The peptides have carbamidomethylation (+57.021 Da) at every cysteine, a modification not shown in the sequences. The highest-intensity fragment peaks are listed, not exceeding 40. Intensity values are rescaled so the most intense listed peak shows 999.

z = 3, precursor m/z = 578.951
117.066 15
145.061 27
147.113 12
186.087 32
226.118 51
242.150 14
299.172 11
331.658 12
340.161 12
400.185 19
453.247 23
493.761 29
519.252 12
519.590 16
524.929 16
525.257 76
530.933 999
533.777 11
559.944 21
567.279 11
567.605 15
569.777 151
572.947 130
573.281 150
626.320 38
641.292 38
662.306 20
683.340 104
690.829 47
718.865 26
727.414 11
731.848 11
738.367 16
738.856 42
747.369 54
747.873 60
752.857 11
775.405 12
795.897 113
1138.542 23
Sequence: GSPQNLPIEHHFACK
Estimated probability: 99%
Mods: only the fixed ones
Formula: C76H115N23O22S
Monoisotopic mass: 1733.8308 Da
Cleavages seen: 9 of 14
Precursor neutral mass: 1733.831 Da
What each peak is: y13 3+ = 530.93; y9 2+ = 569.78; precursor-NH3 3+ = 573.28; precursor-H2O 3+ = 572.95; y13 2+ = 795.90; y11 2+ = 683.34; y12 2+ M+1 = 747.87; y12 2+ = 747.37; PQ internal = 226.12; y12-NH3 2+ = 738.86; y10 2+ = 626.32; b2 = 145.06; y9 = 1138.54; PQNL internal = 453.25; y14 3+ = 559.94; y5 = 662.31; y6 2+ = 400.19; y12-H2O 2+ = 738.37; a2 = 117.07; y5 2+ = 331.66; PQN internal = 340.16; y1 = 147.11

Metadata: Recorded for this sample: run type: standard. Frag. method: HCD. Source: synthetic peptides.